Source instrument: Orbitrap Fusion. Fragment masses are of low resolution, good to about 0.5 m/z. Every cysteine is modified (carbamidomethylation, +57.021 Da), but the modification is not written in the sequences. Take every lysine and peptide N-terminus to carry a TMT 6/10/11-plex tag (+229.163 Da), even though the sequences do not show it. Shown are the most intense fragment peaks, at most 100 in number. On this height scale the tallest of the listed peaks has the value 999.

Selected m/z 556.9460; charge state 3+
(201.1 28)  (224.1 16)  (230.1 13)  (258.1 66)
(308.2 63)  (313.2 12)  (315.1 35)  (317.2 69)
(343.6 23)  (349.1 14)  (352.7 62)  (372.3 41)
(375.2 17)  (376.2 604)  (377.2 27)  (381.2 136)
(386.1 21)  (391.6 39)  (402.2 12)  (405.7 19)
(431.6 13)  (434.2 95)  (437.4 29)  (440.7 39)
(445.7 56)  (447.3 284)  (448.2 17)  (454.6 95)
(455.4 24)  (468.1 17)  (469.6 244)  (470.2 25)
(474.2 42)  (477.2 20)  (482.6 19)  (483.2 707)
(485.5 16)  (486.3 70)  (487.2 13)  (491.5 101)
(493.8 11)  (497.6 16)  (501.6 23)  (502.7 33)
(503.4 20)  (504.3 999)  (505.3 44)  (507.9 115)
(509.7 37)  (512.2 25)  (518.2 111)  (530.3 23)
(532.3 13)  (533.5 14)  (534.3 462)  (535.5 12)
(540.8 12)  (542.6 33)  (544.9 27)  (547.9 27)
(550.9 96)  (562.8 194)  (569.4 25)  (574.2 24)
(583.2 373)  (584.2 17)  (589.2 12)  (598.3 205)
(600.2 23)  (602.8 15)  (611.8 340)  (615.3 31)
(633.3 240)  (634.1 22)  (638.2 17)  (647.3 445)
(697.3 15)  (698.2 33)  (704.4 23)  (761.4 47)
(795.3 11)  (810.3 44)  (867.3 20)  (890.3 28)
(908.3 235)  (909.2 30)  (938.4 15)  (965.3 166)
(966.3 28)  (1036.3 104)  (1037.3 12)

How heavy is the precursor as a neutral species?
(m/z − 1.00728) × 3 = 1667.816 Da.

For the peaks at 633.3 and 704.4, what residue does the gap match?
That is a gap of 71.1, so it matches alanine (A) (residue mass 71.0).

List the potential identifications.
GDES(ph)PLGAEGAK
Probability: 99%
Not ruled out: none close

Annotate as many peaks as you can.
317.2 [y4^2]; 352.7 [y5^2]; 376.2 [y1]; 377.2 [y1 M+1]; 381.2 [y6^2]; 434.2 [b7-H3PO4^2]; 447.3 [y2]; 448.2 [y2 M+1]; 454.6 [b6^2]; 469.6 [b8-H3PO4^2]; 474.2 [b7-H2O^2]; 483.2 [b7^2]; 504.3 [y3]; 505.3 [y3 M+1]; 509.7 [b8-H2O^2]; 534.3 [b9-H3PO4^2]; 550.9 [parent-H2O^3]; 562.8 [b10-H3PO4^2]; 574.2 [b9-H2O^2]; 583.2 [b9^2]; 598.3 [b11-H3PO4^2]; 600.2 [b4-H3PO4]; 611.8 [b10^2]; 615.3 [y4-H2O]; 633.3 [y4]; 634.1 [y4 M+1]; 647.3 [b11^2]; 698.2 [b4]; 704.4 [y5]; 761.4 [y6]; 810.3 [b6-H3PO4]; 890.3 [b6-H2O]; 908.3 [b6]; 909.2 [b6 M+1]; 965.3 [b7]; 966.3 [b7 M+1]; 1036.3 [b8]; 1037.3 [b8 M+1]

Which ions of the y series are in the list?
y1, y2, y3, y4, y5 and y6.

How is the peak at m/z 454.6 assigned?
You are looking at b6^2 at m/z 454.6, which corresponds to the first 6 residues (GDESPL), charge 2+.

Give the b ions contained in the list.
b4, b6, b7, b8, b9, b10 and b11.